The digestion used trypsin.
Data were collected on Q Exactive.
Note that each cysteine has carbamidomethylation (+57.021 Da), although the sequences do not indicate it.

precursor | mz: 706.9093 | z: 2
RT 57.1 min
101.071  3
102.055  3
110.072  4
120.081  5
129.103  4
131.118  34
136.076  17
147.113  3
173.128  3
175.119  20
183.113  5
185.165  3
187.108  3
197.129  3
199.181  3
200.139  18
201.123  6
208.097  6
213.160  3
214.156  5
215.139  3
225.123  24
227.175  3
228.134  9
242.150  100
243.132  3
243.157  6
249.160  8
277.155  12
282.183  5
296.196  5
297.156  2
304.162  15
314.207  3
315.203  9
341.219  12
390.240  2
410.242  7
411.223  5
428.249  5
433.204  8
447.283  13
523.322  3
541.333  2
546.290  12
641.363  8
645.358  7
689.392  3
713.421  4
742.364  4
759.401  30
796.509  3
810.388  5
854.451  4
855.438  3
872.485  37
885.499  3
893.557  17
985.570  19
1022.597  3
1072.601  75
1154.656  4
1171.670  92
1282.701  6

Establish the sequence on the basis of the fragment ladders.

The neutral mass of the precursor (m/z 706.9093, 2+) is 1411.804 Da.

With water plus a proton (19.018) as the starting point, the y ladder from the C-terminus reads:
y1 175.119: +156.101 = R
y2 304.162: +129.043 = E
y3 433.204: +129.042 = E
y4 546.290: +113.086 = L/I
y5 645.358: +99.068 = V
y6 759.401: +114.043 = N
y7 872.485: +113.084 = L/I
y8 985.570: +113.085 = L/I
y9 1072.601: +87.031 = S
y10 1171.670: +99.069 = V
Last y ion to whole peptide (MH+): 241.14 = a gap (could be L/I + Q, in either order)

Reading the b ions from the N-terminus, with a proton (1.007) as the start:
b2 242.150: +241.143 = a gap (could be L/I + Q, in either order)
b3 341.219: +99.069 = V
b4 428.249: +87.030 = S
b5 541.333: +113.084 = L/I

Sequence with mass gaps: (241.143 Da)VSLLNVLEER. Read L as L or I.

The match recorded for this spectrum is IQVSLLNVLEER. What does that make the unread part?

Gap 241.143 -> IQ (241.143)
Whole peptide: calculated 1411.803 Da, measured 1411.804.

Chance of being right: 99%
Fragment matches: 101.071 imm(Q); 102.055 imm(E); 173.128 internal-SL-28; 175.119 y1; 183.113 internal-SL-18; 185.165 internal-VL-28; 187.108 internal-VS; 199.181 internal-LL-28; 200.139 internal-QV-28; 201.123 internal-SL; 213.160 internal-VL; 214.156 a2; 215.139 internal-LE-28; 225.123 b2-17; 227.175 internal-LL; 228.134 internal-QV; 242.150 b2; 243.132 internal-LE; 296.196 internal-SLL-18; 304.162 y2; 314.207 internal-SLL; 341.219 b3; 410.242 b4-18; 411.223 b4-17; 428.249 b4; 433.204 y3; 523.322 b5-18; 541.333 b5; 546.290 y4; 641.363 y11-18^2; 645.358 y5; 759.401 y6; 872.485 y7; 985.570 y8; 1072.601 y9; 1171.670 y10; 1282.701 y11-17